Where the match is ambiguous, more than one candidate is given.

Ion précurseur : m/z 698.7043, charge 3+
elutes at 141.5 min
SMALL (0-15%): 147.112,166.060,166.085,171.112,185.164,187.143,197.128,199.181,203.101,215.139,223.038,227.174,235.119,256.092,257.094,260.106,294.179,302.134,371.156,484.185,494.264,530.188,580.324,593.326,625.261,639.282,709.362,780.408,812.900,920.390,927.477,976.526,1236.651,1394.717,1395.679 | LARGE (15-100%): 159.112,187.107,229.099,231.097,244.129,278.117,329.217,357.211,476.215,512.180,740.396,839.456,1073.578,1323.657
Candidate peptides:
1. SVGIITEASYPHVFVEAFK (confidence 0.99)
PTMs: none | Precursor error: +3.7 ppm | Share of listed intensity explained: 72% | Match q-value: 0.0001 | From protein: 60S acidic ribosomal protein P0 (PBANKA_0918000, Q8MZJ7) | Observed mass: 2093.091 Da
What each peak is:
- 147.112: y1
- 294.179: y2
- 494.264: y4
- 593.326: y5
- 740.396: y6
- 839.456: y7
- 976.526: y8
- 1073.578: y9
- 1236.651: y10
- 1323.657: y11
- 1394.717: y12
- 812.900: y14^2
- 187.107: b2
- 244.129: b3
- 357.211: b4
- 159.112: a2
- 329.217: a4
- 171.112: internal-GI
- 187.143: internal-IT-CO
- 197.128: internal-IT-H2O
- 199.181: internal-II-CO
- 203.101: internal-TE-CO
- 215.139: internal-IT
- 227.174: internal-II
- 231.097: internal-TE
- 235.119: internal-PH
- 302.134: internal-TEA
- 580.324: internal-PHVFV
- 709.362: internal-PHVFVE

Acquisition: Proteins were digested with trypsin. For these measurements the instrument was Q Exactive Plus.